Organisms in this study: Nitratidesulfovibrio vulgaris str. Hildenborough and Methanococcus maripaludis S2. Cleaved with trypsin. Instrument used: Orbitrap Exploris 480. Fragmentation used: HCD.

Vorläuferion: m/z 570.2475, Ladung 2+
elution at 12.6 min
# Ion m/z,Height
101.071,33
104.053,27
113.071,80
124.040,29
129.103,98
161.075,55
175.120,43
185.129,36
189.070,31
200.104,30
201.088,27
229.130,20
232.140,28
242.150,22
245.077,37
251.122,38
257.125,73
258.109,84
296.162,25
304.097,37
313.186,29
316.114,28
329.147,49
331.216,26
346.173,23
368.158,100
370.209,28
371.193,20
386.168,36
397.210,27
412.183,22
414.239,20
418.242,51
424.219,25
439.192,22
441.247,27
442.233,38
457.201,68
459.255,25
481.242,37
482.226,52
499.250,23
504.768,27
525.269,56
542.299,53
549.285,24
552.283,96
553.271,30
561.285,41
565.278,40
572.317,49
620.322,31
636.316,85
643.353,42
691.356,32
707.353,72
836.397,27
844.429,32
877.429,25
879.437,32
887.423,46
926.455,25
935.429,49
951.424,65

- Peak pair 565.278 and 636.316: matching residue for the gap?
  The spacing comes out at 71.038. That corresponds to alanine (A), residue mass 71.037.

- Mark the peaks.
  175.120 is y1; 232.140 is y2; 418.242 is y4; 565.278 is y5; 636.316 is y6; 707.353 is y7; 836.397 is y8; 951.424 is y9; 189.070 is b2; 304.097 is b3; 572.317 is y6-CH4SO; 643.353 is y7-CH4SO; 887.423 is y9-CH4SO; 161.075 is a2; 316.114 is int. DEA; 104.053 is M immonium

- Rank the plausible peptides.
  1. GMDEAAM(ox)SVGR | almost certain, 99%

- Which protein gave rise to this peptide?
  Methyl-accepting chemotaxis protein (DVU_0608, Q72EH0, Nitratidesulfovibrio vulgaris), residues 579 to 589.